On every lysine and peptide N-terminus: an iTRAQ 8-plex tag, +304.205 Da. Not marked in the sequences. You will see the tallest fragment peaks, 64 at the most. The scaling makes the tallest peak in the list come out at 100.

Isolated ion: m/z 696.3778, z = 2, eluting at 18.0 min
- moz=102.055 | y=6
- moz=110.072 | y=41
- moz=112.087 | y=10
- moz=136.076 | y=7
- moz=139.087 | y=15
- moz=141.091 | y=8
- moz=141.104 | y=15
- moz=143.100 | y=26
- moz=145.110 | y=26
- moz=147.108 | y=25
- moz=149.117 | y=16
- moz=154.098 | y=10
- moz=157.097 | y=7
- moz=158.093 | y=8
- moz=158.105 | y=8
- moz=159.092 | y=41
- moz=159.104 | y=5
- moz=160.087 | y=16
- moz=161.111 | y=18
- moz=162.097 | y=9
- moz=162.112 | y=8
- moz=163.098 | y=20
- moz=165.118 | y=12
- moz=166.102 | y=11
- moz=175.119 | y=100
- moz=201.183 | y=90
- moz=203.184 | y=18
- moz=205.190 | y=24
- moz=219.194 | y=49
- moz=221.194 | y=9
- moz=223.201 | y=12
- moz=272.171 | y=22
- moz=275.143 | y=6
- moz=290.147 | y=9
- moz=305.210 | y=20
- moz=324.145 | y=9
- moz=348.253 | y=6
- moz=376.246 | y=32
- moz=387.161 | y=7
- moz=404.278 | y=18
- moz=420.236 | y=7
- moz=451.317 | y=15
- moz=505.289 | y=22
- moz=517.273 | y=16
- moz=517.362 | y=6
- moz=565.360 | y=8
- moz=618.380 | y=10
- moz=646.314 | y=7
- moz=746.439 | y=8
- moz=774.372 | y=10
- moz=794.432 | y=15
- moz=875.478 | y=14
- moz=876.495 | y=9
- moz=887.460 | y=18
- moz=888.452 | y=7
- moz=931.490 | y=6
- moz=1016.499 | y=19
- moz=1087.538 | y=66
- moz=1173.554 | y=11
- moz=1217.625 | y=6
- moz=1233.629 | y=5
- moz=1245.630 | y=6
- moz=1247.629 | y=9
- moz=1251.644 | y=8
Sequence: AELQELNDR
Conf.: 0.99
Alternative assignments: nothing close
Modified residues: only the fixed ones | Chemical formula: C51[13C]7H98N17[15N]O21 | Precursor error: +3.7 ppm | Intensity explained: 29% | Backbone bonds with an ion: 7 of 8 | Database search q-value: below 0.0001 | Protein: Peripherin (A0A3Q1EPX6) | Taxon: Acanthochromis polyacanthus | Precursor neutral mass: 1390.741 Da
Fragment assignments:
- moz=102.055 | y=6 | assignment=E immonium
- moz=110.072 | y=41 | assignment=?
- moz=112.087 | y=10 | assignment=R-NH3 immonium
- moz=136.076 | y=7 | assignment=?
- moz=139.087 | y=15 | assignment=?
- moz=141.091 | y=8 | assignment=?
- moz=141.104 | y=15 | assignment=?
- moz=143.100 | y=26 | assignment=?
- moz=145.110 | y=26 | assignment=?
- moz=147.108 | y=25 | assignment=?
- moz=149.117 | y=16 | assignment=?
- moz=154.098 | y=10 | assignment=?
- moz=157.097 | y=7 | assignment=?
- moz=158.093 | y=8 | assignment=y1-NH3
- moz=158.105 | y=8 | assignment=?
- moz=159.092 | y=41 | assignment=?
- moz=159.104 | y=5 | assignment=?
- moz=160.087 | y=16 | assignment=?
- moz=161.111 | y=18 | assignment=?
- moz=162.097 | y=9 | assignment=?
- moz=162.112 | y=8 | assignment=?
- moz=163.098 | y=20 | assignment=?
- moz=165.118 | y=12 | assignment=?
- moz=166.102 | y=11 | assignment=?
- moz=175.119 | y=100 | assignment=y1
- moz=201.183 | y=90 | assignment=?
- moz=203.184 | y=18 | assignment=?
- moz=205.190 | y=24 | assignment=?
- moz=219.194 | y=49 | assignment=?
- moz=221.194 | y=9 | assignment=?
- moz=223.201 | y=12 | assignment=?
- moz=272.171 | y=22 | assignment=?
- moz=275.143 | y=6 | assignment=?
- moz=290.147 | y=9 | assignment=y2
- moz=305.210 | y=20 | assignment=tag ion
- moz=324.145 | y=9 | assignment=?
- moz=348.253 | y=6 | assignment=a1
- moz=376.246 | y=32 | assignment=b1
- moz=387.161 | y=7 | assignment=y3-NH3
- moz=404.278 | y=18 | assignment=?
- moz=420.236 | y=7 | assignment=?
- moz=451.317 | y=15 | assignment=?
- moz=505.289 | y=22 | assignment=b2
- moz=517.273 | y=16 | assignment=y4
- moz=517.362 | y=6 | assignment=?
- moz=565.360 | y=8 | assignment=?
- moz=618.380 | y=10 | assignment=b3
- moz=646.314 | y=7 | assignment=y5
- moz=746.439 | y=8 | assignment=b4
- moz=774.372 | y=10 | assignment=y6
- moz=794.432 | y=15 | assignment=?
- moz=875.478 | y=14 | assignment=b5
- moz=876.495 | y=9 | assignment=?
- moz=887.460 | y=18 | assignment=y7
- moz=888.452 | y=7 | assignment=?
- moz=931.490 | y=6 | assignment=?
- moz=1016.499 | y=19 | assignment=y8
- moz=1087.538 | y=66 | assignment=?
- moz=1173.554 | y=11 | assignment=?
- moz=1217.625 | y=6 | assignment=b8
- moz=1233.629 | y=5 | assignment=?
- moz=1245.630 | y=6 | assignment=?
- moz=1247.629 | y=9 | assignment=?
- moz=1251.644 | y=8 | assignment=?

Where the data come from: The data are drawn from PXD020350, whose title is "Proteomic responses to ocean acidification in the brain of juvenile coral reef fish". The sample comes from Acanthochromis polyacanthus. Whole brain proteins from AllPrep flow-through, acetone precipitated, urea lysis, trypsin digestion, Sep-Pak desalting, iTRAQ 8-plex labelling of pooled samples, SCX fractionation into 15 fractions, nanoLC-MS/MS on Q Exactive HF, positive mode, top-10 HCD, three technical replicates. The sample: material: whole brain; time: juvenile, 5 weeks old; extract: protein, tryptic peptides, SCX fractionated; mixed channels: control and elevated CO2 (short-term, long-term, inter-generational) for sensitive and tolerant parental phenotypes. Proteins were cut into peptides with trypsin. Acquisition was done on Q Exactive HF.